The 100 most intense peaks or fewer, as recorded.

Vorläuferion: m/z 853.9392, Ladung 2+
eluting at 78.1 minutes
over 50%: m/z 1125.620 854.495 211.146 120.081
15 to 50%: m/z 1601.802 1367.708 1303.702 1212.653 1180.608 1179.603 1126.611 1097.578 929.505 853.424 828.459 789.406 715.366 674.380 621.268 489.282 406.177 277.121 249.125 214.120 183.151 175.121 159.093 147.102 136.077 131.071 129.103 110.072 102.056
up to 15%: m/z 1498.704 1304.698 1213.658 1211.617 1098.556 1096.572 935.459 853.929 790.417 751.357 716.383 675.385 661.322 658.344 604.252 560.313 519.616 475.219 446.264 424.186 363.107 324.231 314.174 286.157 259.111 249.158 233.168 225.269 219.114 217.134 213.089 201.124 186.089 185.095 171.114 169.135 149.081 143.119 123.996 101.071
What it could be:
* EFFASPVTLGPDGIEK | confident, 99%
Modified residues: none
Chemical formula: C79H119N17O25
Precursor error: +4.4 ppm
Bonds covered: 10 of 15
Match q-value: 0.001
Source protein: Malate dehydrogenase, mitochondrial (MDH1, P17505)
Residues: 283-298
Organism: Saccharomyces cerevisiae
Measured neutral mass: 1705.864 Da
Termini: one end was not made by the enzyme
Residues the ladder does not order: P6-V7, P11-D12, G13-K16
Annotation:
immonium F 120.081
y11 1125.620
y7 715.366
a2 249.125
y1-18 129.103
b2 277.121
y12 1212.653
y9 929.505
a1 102.056
y8 828.459
b3-18 406.177
y15(2+) 789.406
y6 658.344
y4 446.264
b2-18 259.111
y12+i 1213.658
b3 424.186

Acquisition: The sample is from Saccharomyces cerevisiae. Conditions of this sample: material: mitochondria; genotype: fmp40 deletion; method: Orbitrap Exploris 480, DDA positive mode. The proteins underwent trypsin digestion. Method used for fragmentation: HCD.